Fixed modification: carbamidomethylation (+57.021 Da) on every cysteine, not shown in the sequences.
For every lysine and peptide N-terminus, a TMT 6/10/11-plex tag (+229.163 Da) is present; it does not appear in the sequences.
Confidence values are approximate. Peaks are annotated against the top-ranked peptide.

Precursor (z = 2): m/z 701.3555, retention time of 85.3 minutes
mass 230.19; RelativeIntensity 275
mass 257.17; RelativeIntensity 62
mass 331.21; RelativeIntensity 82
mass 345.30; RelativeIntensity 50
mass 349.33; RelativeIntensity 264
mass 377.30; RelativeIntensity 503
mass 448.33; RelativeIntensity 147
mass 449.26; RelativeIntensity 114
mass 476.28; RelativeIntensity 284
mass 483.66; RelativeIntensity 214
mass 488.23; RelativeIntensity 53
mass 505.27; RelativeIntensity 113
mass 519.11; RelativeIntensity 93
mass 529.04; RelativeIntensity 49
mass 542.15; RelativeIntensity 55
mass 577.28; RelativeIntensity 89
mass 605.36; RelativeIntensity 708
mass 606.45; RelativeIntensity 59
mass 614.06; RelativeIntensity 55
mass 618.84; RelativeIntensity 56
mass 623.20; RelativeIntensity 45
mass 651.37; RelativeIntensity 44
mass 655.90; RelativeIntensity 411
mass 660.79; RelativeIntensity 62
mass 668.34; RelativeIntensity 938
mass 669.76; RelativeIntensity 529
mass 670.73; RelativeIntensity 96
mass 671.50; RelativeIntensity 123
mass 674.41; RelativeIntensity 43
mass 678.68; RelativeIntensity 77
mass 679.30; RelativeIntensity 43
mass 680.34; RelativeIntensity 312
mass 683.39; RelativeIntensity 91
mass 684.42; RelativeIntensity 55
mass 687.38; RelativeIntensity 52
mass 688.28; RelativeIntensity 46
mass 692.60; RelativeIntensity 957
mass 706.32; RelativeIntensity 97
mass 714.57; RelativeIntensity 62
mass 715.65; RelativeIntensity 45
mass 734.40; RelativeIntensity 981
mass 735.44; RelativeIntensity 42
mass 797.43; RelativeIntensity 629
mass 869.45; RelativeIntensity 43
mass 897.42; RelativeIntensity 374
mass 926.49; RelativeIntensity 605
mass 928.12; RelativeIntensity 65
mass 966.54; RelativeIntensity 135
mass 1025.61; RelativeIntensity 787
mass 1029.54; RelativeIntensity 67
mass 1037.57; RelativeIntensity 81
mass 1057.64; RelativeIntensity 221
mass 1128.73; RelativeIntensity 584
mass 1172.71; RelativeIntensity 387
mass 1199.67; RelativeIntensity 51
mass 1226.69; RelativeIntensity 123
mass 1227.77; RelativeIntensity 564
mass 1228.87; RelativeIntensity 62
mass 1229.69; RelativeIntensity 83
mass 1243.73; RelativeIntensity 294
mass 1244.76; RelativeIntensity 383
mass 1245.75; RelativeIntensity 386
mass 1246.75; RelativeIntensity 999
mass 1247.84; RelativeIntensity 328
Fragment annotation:
* 345.30 = y3
* 505.27 = y4
* 668.34 = y5
* 797.43 = y6
* 926.49 = y7
* 1025.61 = y8
* 377.30 = b1
* 476.28 = b2
* 605.36 = b3
* 734.40 = b4
* 897.42 = b5
* 1057.64 = b6
* 1128.73 = b7
* 1227.77 = b8
* 257.17 = y2-NH3
* 488.23 = y4-NH3
* 651.37 = y5-NH3
* 349.33 = a1
* 448.33 = a2
* 577.28 = a3
* 869.45 = a5
* 1029.54 = a6
* 1199.67 = a8
* 692.60 = parent-H2O++
* 606.45 = b3 isotope
* 735.44 = b4 isotope
* 1228.87 = b8 isotope
What it could be:
- FVEEYCAVR, almost certain, 99%
Elemental formula: C60[13C]4H97N14[15N]O18S
Calculated mass: 1400.6961 Da
Matched intensity: 59%
Backbone bonds with an ion: 8 of 8
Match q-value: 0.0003
Source protein: Dynein heavy chain 1 (PAPYR_1981, A0ABQ8UXC6)
Residues: 574-582
Observed mass: 1400.696 Da
Residues whose order the peaks leave open: none

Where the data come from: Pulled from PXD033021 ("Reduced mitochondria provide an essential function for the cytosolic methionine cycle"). organism=Paratrimastix pyriformis. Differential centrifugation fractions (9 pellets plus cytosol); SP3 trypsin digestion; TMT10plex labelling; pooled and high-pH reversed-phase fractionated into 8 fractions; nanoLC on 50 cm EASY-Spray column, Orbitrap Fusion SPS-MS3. Recorded for this sample: material: cells; tmt channels: differential centrifugation subcellular fractions (LOPIT). Cleavage enzyme: trypsin. Fragmentation: CID; instrument: Orbitrap Fusion. The fragment scans are low resolution (about ±0.5 m/z).